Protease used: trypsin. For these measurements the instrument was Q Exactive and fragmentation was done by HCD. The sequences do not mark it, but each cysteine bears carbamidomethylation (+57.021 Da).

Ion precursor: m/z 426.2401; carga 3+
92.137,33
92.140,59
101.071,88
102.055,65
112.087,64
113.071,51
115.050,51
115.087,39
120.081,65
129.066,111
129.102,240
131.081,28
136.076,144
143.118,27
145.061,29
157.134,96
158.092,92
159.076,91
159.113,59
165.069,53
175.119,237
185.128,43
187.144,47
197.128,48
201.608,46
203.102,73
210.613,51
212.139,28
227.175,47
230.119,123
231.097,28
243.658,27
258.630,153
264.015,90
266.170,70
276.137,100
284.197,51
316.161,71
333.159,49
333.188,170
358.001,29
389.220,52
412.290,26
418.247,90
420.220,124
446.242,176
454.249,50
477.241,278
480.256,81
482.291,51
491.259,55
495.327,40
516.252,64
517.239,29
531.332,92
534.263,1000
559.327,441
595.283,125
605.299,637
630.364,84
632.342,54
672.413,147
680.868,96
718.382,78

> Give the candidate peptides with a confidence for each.
M(ox)KGIILAGGSGTR (confidence 99%)

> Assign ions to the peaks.
101.071 -> AG-28 internal; 112.087 -> R-17 immonium; 115.050 -> GG internal; 129.066 -> AG internal; 131.081 -> GT-28 internal; 145.061 -> GS internal; 157.134 -> LA-28 internal; 158.092 -> y1-17; 159.076 -> GT internal; 175.119 -> y1; 185.128 -> LA internal; 201.608 -> y4-18(2+); 210.613 -> y4(2+); 212.139 -> b2-64; 227.175 -> II internal; 230.119 -> y5-18(2+); 258.630 -> y6-18(2+); 276.137 -> b2; 284.197 -> GII internal; 316.161 -> y3-17; 333.159 -> b3; 333.188 -> y3; 412.290 -> KGII internal; 418.247 -> a4; 420.220 -> y4; 446.242 -> b4; 477.241 -> y5; 495.327 -> b5-64; 516.252 -> y6-18; 517.239 -> y6-17; 531.332 -> a5; 534.263 -> y6; 559.327 -> b5; 605.299 -> y7; 672.413 -> b6; 718.382 -> y8